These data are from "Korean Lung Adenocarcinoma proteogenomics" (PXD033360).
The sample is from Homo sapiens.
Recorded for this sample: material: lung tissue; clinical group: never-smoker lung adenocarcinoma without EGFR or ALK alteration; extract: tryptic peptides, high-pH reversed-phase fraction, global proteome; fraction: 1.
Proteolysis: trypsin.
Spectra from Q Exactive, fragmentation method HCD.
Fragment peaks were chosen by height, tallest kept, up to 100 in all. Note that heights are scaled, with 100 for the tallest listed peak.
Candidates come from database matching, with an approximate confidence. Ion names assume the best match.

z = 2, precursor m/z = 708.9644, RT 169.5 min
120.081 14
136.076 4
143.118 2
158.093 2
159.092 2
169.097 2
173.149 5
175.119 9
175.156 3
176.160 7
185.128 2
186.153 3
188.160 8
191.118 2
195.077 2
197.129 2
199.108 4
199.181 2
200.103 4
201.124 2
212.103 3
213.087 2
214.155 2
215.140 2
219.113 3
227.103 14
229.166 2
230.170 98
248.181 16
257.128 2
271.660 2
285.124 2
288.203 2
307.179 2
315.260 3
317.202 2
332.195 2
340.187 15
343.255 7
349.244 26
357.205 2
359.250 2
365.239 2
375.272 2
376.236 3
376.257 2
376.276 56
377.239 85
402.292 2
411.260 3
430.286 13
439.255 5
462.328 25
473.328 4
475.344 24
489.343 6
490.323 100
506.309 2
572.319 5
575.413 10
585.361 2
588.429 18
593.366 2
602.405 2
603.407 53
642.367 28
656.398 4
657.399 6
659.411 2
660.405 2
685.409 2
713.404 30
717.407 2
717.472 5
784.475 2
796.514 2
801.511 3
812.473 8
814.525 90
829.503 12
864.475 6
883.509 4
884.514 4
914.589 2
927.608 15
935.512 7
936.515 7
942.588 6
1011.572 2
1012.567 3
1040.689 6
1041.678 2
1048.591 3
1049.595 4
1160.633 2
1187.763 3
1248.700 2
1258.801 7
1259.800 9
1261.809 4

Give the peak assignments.
120.081 (immonium F), 199.108 (internal-PQ[Deamidated]-CO), 227.103 (internal-PQ[Deamidated]), 230.170 (tag ion), 340.187 (internal-IPQ[Deamidated]), 349.244 (a1+), 359.250 (y1-NH3+), 376.276 (y1+), 377.239 (b1+), 439.255 (internal-PQ[Deamidated]IV), 462.328 (a2+), 475.344 (y2+), 490.323 (b2+), 575.413 (a3+), 588.429 (y3+), 603.407 (b3+), 717.472 (y4+), 801.511 (a5+), 812.473 (b5-NH3+), 814.525 (y5+), 829.503 (b5+), 914.589 (a6+), 927.608 (y6+), 942.588 (b6+), 1040.689 (y7+)

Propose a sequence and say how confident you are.
#1 [TMT6plex]-FIIPQ[Deamidated]IVK[TMT6plex] - 99%

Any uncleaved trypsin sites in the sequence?
There are none.

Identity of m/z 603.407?
Peak m/z 603.407 -> b3+: the first 3 residues (FII), charge 1+.

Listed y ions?
y1, y2, y3, y4, y5, y6 and y7.